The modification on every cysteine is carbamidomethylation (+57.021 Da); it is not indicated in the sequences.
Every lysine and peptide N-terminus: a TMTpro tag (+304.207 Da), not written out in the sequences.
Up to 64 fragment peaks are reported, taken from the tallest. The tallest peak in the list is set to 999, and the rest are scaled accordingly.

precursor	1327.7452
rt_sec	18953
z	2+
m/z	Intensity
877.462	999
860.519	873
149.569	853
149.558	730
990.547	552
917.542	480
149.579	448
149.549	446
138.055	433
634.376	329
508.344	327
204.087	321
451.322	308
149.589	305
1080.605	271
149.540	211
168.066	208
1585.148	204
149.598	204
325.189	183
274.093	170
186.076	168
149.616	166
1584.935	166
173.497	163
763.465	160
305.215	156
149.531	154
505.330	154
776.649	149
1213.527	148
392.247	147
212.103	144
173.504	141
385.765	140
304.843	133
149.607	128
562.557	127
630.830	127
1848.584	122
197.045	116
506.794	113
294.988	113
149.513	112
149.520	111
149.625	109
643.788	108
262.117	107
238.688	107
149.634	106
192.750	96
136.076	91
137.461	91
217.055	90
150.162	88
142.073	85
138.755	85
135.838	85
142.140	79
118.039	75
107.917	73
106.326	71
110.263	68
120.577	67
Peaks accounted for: 136.08 [immonium Y], 305.22 [whole tag], 325.19 [LPN internal], 392.25 [b1], 451.32 [y1], 505.33 [b2], 508.34 [y2], 634.38 [b3], 763.47 [y5], 860.52 [y6], 877.46 [b6], 917.54 [y7], 990.55 [b7], 1080.61 [y8]
Suggested sequence: SLEGADLPNLLFYGPPGTGK (very high)
Chemical formula: C110[13C]14H194N24[15N]4O35
Share of listed intensity explained: 36%
Backbone bonds with an ion: 11 of 19
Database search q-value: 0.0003
Protein: Replication factor C subunit 4 (Rfc4, Q99J62)
Organism: Mus musculus

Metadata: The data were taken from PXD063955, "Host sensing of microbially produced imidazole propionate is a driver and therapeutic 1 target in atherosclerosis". The material is from Mus musculus. Proteolysis: trypsin. Acquisition details: instrument Orbitrap Fusion, fragmentation HCD.